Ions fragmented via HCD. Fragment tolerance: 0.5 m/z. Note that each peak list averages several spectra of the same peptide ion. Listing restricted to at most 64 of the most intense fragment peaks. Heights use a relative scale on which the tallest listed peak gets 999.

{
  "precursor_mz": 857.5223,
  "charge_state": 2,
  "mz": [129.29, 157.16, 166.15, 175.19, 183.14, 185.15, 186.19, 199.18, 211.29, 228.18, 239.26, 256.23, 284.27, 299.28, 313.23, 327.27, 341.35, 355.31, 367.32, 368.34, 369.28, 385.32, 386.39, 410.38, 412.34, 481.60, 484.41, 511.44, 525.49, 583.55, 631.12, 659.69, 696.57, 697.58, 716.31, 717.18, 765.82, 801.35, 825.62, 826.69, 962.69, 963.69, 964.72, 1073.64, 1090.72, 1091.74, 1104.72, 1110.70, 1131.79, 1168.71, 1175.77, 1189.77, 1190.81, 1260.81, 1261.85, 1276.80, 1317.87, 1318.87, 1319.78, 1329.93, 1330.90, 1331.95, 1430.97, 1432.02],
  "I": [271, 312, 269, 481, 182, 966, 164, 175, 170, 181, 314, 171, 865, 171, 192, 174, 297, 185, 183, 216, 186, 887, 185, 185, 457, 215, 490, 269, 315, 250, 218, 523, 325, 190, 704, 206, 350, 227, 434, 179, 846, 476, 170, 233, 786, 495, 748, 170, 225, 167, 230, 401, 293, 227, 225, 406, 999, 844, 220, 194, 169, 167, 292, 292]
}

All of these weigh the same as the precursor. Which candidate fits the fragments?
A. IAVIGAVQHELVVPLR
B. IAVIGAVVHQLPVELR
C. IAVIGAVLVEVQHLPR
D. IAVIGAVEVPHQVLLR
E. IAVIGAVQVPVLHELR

A, peptide IAVIGAVQHELVVPLR. b and y ions matched: 23 for A, 14 for B, 16 for C, 15 for D and 16 for E.

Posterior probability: 99%
Ion assignments:
157.16,a2 or y1-H2O
175.19,y1
185.15,b2
256.23,a3
284.27,b3
367.32,y3-H2O
368.34,y3-NH3
385.32,y3
386.39,y3 M+1
484.41,y4
525.49,b6
583.55,y5
631.12,y11++
659.69,y12++
696.57,y6
697.58,y6 M+1
716.31,y13++
765.82,y14++
801.35,y15++
825.62,y7
826.69,y7 M+1
962.69,y8
963.69,y8 M+1
1073.64,y9-NH3
1090.72,y9
1091.74,y9 M+1
1131.79,b11
1189.77,y10
1190.81,y10 M+1
1260.81,y11
1261.85,y11 M+1
1317.87,y12
1318.87,y12 M+1
1329.93,b13
1330.90,b13 M+1
1430.97,y13
1432.02,y13 M+1